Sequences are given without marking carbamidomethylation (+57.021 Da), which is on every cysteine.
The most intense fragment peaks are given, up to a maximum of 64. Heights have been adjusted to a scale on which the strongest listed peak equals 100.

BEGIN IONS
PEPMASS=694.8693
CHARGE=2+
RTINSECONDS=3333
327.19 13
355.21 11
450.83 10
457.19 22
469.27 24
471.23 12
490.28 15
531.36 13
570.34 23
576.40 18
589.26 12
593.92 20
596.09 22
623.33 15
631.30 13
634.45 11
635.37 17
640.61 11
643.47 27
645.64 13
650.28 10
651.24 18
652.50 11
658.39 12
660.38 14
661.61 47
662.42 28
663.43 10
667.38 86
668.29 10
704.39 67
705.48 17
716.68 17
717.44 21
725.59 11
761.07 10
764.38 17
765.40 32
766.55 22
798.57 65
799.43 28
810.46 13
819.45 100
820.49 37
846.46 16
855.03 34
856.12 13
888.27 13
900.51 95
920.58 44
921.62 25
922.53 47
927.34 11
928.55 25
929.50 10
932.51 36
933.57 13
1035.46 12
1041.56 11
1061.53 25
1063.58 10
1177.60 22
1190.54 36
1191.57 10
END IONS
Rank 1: VVEEIDPEFALK, 99%
Modified residues: none
Theoretical neutral mass: 1387.7235 Da
Mass error: +0.4 ppm
Cleavages seen: 5 of 11
Species: Trypanosoma cruzi
Observed mass: 1387.724 Da
Order not shown by the fragments: P7-K12
Labelled peaks:
y6 704.39
y7 819.45
y8 932.51
y9 1061.53
y9++ 531.36
y10 1190.54
b4 457.19
b5 570.34
b6-H2O 667.38
b7-H2O 764.38
b6-H2O iso1 668.29
y6 iso1 705.48
y7 iso1 820.49
y8 iso1 933.57
y10 iso1 1191.57

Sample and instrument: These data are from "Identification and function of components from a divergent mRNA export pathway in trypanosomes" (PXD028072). The sample was sourced from Trypanosoma cruzi Dm28c. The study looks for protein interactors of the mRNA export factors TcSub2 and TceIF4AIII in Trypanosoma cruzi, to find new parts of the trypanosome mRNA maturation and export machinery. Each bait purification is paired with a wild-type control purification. The sample: strain: Dm28c; genotype: wild type. Enzymatic digestion was performed using trypsin. The spectra were recorded on LTQ Orbitrap XL ETD. MS2 resolution: low (0.5 m/z tolerance).